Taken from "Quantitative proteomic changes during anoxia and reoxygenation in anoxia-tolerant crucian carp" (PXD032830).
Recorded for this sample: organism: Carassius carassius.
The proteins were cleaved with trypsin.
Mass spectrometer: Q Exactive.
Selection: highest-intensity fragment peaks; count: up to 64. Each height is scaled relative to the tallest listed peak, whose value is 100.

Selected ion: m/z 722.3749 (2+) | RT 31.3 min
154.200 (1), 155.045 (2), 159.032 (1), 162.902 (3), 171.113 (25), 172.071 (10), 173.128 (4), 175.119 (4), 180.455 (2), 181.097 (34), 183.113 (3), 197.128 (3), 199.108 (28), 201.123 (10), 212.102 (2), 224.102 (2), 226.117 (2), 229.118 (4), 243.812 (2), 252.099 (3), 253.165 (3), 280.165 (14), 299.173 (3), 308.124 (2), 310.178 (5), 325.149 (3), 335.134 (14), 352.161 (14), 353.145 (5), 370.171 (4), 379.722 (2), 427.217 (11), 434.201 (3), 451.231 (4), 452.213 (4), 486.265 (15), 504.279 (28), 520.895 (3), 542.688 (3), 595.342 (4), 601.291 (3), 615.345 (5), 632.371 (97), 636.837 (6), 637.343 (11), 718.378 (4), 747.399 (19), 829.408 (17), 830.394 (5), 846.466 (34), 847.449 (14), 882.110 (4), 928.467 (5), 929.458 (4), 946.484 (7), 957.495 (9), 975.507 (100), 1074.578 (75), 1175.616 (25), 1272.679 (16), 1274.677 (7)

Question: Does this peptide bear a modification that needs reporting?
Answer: No, none.

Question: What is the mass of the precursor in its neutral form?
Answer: Subtract 1.00728 from the m/z and multiply the result by 2: 1442.735 Da.

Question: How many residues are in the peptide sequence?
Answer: Its length is 13 residues.

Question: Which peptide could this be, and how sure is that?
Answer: GNPTVEVDLRTDK
Conf.: almost certain

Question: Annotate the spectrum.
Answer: 155.045 b2-NH3; 171.113 internal PT-CO; 172.071 b2; 173.128 internal TV-CO; 181.097 internal PT-H2O; 183.113 internal TV-H2O; 199.108 internal PT; 201.123 internal TV; 212.102 internal NP; 229.118 internal VE; 252.099 b3-NH3; 352.161 b4-H2O; 353.145 b4-NH3; 370.171 b4; 427.217 internal PTVE; 451.231 b5-H2O; 452.213 b5-NH3; 486.265 internal DLRT; 615.345 y5-NH3; 632.371 y5; 636.837 y11²⁺; 747.399 y6; 846.466 y7; 957.495 y8-H2O; 975.507 y8; 1074.578 y9; 1175.616 y10; 1272.679 y11

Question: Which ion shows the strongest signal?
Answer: At m/z 975.507: y8, corresponding to the last 8 residues (EVDLRTDK), charge 1+.